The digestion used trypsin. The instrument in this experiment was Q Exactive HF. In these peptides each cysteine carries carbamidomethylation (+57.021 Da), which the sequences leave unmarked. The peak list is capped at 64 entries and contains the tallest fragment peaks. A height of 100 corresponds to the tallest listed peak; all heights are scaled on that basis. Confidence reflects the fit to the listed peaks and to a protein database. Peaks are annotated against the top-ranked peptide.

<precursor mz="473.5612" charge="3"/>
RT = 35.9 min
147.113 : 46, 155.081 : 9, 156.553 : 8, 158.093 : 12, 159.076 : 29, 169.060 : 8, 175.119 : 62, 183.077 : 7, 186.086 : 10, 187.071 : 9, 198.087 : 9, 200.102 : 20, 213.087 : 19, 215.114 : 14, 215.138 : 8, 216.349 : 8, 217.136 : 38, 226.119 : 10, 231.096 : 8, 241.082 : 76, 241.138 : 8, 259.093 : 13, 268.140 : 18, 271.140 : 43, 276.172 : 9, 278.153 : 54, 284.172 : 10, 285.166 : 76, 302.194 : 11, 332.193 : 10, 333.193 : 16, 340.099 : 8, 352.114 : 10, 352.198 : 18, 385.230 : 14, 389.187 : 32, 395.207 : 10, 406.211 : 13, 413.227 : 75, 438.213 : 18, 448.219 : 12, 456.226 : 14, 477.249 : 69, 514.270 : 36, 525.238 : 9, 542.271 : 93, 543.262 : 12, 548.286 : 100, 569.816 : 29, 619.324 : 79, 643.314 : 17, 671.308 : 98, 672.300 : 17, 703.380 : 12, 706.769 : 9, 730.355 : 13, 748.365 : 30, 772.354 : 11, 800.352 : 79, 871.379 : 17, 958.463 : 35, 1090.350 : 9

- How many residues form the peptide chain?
  12 amino acid residues.

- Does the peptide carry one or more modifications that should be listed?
  None.

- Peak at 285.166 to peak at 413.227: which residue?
  A gap of 128.061 fits glutamine (Q), residue mass 128.059.

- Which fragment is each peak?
  147.11 -> y1; 278.15 -> y2; 406.21 -> y3; 477.25 -> y4; 548.29 -> y5; 619.32 -> y6; 748.37 -> y7; 285.17 -> b2; 413.23 -> b3; 542.27 -> b4; 671.31 -> b5; 800.35 -> b6; 389.19 -> y3-NH3; 730.36 -> y7-H2O; 268.14 -> b2-NH3; 525.24 -> b4-NH3; 385.23 -> a3; 514.27 -> a4; 643.31 -> a5; 772.35 -> a6; 200.10 -> AQ internal; 231.10 -> EE-CO internal; 241.08 -> EE-H2O internal; 259.09 -> EE internal; 271.14 -> AAQ internal

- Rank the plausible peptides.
  - RQQEEEAAAQMK	99%

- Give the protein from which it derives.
  Regulator of nonsense transcripts 2 (UPF2, Q9HAU5), residues 111 to 122.